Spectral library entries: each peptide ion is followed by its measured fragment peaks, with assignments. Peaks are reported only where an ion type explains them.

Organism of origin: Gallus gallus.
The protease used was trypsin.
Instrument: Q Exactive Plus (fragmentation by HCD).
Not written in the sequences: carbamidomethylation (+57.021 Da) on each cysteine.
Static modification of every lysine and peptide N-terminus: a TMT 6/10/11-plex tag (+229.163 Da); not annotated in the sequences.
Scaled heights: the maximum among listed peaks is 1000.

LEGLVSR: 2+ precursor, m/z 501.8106
102.0552 145 "imm E"
112.0871 143 "imm R-17"
157.1078 26 "y1-18"
158.0920 298 "y1-17"
175.1187 762 "y1"
230.1698 1000 "whole tag"
244.1393 27 "y2-18"
245.1242 247 "y2-17"
262.1509 77 "y2"
300.1554 60 "internal EGL"
315.2589 173 "a1"
343.2536 253 "b1"
344.1915 30 "y3-17"
361.2168 26 "y3"
472.2964 179 "b2"
492.8052 253 "precursor-18(2+)"
493.3009 38 "precursor-17(2+)"
529.3186 341 "b3"
531.3251 312 "y5"
614.4061 243 "a4"
642.4019 717 "b4"
660.3650 169 "y6"
713.4718 57 "a5"
741.4709 287 "b5"
810.4840 32 "b6-18"
Certainty: 0.98

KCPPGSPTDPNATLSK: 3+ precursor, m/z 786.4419
133.0426 44 "imm C(cam)"
186.0868 51 "internal NA"
212.1024 133 "internal PN"
230.1696 353 "whole tag"
283.1402 61 "internal PNA"
314.1347 75 "internal PTD"
339.1680 34 "internal PPGS"
374.2335 157 "b2(2+)"
376.2753 204 "y1"
422.7579 80 "b3(2+)"
463.3064 429 "y2"
480.2961 112 "y7(2+)"
499.7939 123 "b5(2+)"
534.3032 67 "b6-18(2+)"
543.3111 388 "b6(2+)"
576.3904 218 "y3"
587.4245 144 "b1"
642.3646 104 "b8(2+)"
677.4395 276 "y4"
690.8701 119 "b9-18(2+)"
699.8741 1000 "b9(2+)"
719.4585 59 "a2"
747.4565 158 "b2"
748.4821 176 "y5"
780.4384 72 "precursor-18(3+)"
805.4263 90 "b11(2+)"
805.9259 135 "y14(2+)"
840.9442 50 "b12(2+)"
862.5120 112 "y6"
882.9519 38 "b13-17(2+)"
942.5416 56 "y7-17"
959.5685 576 "y7"
998.5731 56 "b5"
1057.6201 43 "a6"
1067.5957 37 "b6-18"
1074.5854 72 "y8"
1085.6156 166 "b6"
1272.7036 89 "y10"
1398.7360 164 "b9"
Certainty: 0.99